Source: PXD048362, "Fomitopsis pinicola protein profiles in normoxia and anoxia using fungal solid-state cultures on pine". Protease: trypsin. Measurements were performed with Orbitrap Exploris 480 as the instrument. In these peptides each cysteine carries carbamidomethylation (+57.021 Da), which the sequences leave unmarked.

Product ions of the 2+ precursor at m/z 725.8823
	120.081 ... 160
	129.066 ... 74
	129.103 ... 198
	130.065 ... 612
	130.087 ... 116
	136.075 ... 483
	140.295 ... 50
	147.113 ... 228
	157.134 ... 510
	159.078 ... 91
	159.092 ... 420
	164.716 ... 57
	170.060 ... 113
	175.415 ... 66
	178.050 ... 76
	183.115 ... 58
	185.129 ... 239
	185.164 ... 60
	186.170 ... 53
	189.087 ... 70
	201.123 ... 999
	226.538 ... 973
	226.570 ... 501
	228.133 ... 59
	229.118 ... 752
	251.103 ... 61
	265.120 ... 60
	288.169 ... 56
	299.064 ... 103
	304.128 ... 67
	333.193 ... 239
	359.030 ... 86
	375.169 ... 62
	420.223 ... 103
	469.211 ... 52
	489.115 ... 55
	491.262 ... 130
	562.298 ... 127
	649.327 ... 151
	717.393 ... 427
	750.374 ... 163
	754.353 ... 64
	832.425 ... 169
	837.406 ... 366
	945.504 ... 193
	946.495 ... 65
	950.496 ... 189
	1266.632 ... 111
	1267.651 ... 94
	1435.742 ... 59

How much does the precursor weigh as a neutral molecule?
1449.750 Da. Working: subtract the proton mass 1.00728 from the m/z, then multiply by 2.

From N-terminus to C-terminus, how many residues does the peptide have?
Number of residues: 13.

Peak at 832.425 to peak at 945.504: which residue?
Observed 113.079, residue mass 113.084, matched to leucine or isoleucine (L/I).

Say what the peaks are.
147.113 -> y1 +K, 333.193 -> y2 +W, 420.223 -> y3 +S, 717.393 -> y6 +PSL, 832.425 -> y7 +D, 945.504 -> y8 +I, 1266.632 -> y11 +SSF, 185.129 -> b2 +AI, 129.103 -> y1-H2O, 130.087 -> y1-NH3, 157.134 -> a2, 120.081 -> imm F, 159.092 -> imm W

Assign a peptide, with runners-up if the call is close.
AISSFIDPSLSWK, 0.99

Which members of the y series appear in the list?
y1, y2, y3, y6, y7, y8 and y11.